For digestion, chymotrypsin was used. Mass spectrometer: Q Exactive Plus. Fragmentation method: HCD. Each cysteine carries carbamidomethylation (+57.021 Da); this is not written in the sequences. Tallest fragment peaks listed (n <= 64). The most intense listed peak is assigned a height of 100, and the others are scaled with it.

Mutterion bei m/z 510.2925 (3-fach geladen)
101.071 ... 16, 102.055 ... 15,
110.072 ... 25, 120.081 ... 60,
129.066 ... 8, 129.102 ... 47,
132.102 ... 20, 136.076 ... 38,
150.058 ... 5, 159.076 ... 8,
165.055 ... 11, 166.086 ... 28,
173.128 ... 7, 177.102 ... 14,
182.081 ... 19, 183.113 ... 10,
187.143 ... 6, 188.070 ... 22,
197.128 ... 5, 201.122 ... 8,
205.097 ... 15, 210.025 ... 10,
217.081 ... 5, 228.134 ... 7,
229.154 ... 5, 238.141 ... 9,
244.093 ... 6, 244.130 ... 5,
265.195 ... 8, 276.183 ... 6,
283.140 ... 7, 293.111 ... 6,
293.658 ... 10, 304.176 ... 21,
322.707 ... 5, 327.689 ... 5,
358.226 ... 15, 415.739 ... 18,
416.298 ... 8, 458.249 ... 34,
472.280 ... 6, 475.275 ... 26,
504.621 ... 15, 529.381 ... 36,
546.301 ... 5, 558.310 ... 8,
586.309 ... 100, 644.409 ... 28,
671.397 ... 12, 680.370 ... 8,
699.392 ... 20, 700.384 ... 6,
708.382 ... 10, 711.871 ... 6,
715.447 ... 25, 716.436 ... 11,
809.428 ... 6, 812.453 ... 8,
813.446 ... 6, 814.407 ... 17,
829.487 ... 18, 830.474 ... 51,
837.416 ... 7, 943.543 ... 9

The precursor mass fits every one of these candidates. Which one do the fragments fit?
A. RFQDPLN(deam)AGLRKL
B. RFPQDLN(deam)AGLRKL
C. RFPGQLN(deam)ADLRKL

Final answer: C, RFPGQLN(deam)ADLRKL. b and y ions that find a matching peak: 6 for A, 6 for B and 16 for C.

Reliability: 99%
Identified fragments:
  132.102 y1
  416.298 y3
  529.381 y4
  265.195 y4²⁺
  644.409 y5
  322.707 y5²⁺
  715.447 y6
  358.226 y6²⁺
  830.474 y7
  415.739 y7²⁺
  472.280 y8²⁺
  304.176 b2
  458.249 b4
  586.309 b5
  293.658 b5²⁺
  699.392 b6
  812.453 y7-H2O
  813.446 y7-NH3
  276.183 a2
  558.310 a5
  671.397 a6
  283.140 int(PGQ)
  101.071 immonium Q
  120.081 immonium F